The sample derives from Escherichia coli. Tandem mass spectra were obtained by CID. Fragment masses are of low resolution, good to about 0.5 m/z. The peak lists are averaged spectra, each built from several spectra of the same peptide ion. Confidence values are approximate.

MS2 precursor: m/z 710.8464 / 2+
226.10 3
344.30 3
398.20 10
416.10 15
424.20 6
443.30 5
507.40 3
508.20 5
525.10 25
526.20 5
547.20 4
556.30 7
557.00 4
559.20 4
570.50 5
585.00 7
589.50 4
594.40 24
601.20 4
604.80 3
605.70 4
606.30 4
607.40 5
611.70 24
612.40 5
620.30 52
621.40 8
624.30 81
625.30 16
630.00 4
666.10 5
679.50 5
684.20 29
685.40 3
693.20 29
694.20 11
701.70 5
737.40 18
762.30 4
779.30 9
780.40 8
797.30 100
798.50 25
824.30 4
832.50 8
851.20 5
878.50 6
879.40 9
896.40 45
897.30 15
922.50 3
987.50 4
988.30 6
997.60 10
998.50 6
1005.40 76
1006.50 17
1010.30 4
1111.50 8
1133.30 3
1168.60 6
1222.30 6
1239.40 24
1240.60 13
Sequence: WTQPGNIVTNGAY - 99%
Modified residues: none | Elemental formula: C64H93N17O20 | Calculated monoisotopic mass: 1419.6783 Da | Matched intensity: 63% | Protein match: Periplasmic oligopeptide-binding protein OppA (oppA, P23843) | Location: 205-217
Labelled peaks: 424.20 (y4), 525.10 (y5), 624.30 (y6), 737.40 (y7), 1005.40 (y10), 416.10 (b3), 684.20 (b6), 797.30 (b7), 896.40 (b8), 1111.50 (b10), 1168.60 (b11), 1239.40 (b12), 508.20 (y5-NH3), 606.30 (y6-H2O), 987.50 (y10-H2O), 988.30 (y10-NH3), 398.20 (b3-H2O), 779.30 (b7-H2O), 878.50 (b8-H2O), 879.40 (b8-NH3), 526.20 (y5 13C), 625.30 (y6 13C), 897.30 (b8 13C), 1006.50 (y10 13C), 1240.60 (b12 13C)